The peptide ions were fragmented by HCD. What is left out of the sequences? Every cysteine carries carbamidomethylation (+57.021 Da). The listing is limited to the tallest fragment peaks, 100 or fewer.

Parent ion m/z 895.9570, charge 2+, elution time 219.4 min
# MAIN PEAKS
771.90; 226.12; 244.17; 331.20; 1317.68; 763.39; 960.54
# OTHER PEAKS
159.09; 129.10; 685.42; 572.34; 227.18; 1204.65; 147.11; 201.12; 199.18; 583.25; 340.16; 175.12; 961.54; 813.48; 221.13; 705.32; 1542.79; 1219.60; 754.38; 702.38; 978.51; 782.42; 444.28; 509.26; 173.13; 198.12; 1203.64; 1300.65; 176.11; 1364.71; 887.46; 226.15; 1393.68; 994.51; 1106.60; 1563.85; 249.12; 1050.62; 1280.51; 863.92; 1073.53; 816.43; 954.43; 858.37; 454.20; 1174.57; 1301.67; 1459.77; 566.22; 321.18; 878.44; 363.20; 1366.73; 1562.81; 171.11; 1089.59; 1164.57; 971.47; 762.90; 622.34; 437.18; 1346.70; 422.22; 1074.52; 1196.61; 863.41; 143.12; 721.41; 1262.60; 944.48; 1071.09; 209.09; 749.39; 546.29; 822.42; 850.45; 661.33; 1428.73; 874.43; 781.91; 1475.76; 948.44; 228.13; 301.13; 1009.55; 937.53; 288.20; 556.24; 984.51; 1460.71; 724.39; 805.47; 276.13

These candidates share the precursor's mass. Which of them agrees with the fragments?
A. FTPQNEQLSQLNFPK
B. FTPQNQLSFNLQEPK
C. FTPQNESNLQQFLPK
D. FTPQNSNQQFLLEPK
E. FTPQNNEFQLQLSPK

Answer: E
Matched b and y ions per candidate: 8 for A, 8 for B, 8 for C, 8 for D and 16 for E.

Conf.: 99%
Peak labels: {"129.10": "y1-H2O", "147.11": "y1", "173.13": "int. LS-CO", "198.12": "int. PQ-CO", "201.12": "int. LS", "221.13": "a2", "226.12": "int. PQ", "226.15": "y2-H2O", "244.17": "y2", "249.12": "b2", "276.13": "int. FQ", "331.20": "y3", "340.16": "int. PQN", "444.28": "y4", "454.20": "int. PQNN", "572.34": "y5", "583.25": "int. PQNNE", "685.42": "y6", "762.90": "y13-H2O^2", "763.39": "y13-NH3^2", "771.90": "y13^2", "813.48": "y7", "822.42": "y14^2", "960.54": "y8", "1089.59": "y9", "1203.64": "y10", "1204.65": "y10 13C", "1300.65": "y11-NH3", "1317.68": "y11", "1460.71": "b12", "1542.79": "y13"}